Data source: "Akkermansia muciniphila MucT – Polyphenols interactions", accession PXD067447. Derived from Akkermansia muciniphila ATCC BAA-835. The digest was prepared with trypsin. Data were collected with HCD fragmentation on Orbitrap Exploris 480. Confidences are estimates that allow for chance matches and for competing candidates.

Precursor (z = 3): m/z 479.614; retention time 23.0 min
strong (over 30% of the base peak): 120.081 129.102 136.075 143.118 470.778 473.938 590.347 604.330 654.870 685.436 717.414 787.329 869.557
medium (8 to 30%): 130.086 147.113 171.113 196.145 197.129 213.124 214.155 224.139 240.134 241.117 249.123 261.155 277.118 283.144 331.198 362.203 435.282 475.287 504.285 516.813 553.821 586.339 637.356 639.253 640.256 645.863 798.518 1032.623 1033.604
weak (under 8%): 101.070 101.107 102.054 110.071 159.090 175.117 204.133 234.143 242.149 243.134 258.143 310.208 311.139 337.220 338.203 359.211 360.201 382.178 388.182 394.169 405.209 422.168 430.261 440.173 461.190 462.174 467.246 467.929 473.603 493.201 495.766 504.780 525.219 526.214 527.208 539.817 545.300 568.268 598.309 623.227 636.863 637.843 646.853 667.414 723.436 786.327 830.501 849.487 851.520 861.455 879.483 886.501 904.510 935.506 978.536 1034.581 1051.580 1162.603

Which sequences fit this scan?
KEFYALVRVPSK
Match confidence: 99%

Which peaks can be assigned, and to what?
129.10 = y1-H2O | 473.94 = precursor-NH3+++ | 120.08 = imm F | 869.56 = y8 | 654.87 = y11++ | 685.44 = y6 | 590.35 = y10++ | 136.08 = imm Y | 798.52 = y7 | 147.11 = y1 | 516.81 = y9++ | 645.86 = b11++ | 1032.62 = y9 | 130.09 = y1-NH3 | 283.14 = FY-CO internal | 249.12 = EF-CO internal | 331.20 = y3 | 240.13 = b2-H2O | 197.13 = VP internal | 504.29 = b8++ | 277.12 = EF internal | 553.82 = b9++ | 435.28 = y8++ | 637.36 = b11-NH3++ | 241.12 = b2-NH3 | 311.14 = FY internal | 382.18 = FYA internal | 636.86 = b11-H2O++ | 234.14 = y2 | 101.11 = a1 | 405.21 = b3 | 258.14 = b2 | 388.18 = b3-NH3 | 102.05 = imm E

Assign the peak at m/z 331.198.
The ion y3 gives the peak at m/z 331.198; it corresponds to the last 3 residues (PSK), charge 1+.

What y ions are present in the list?
y1, y2, y3, y6, y7, y8, y9, y10 and y11.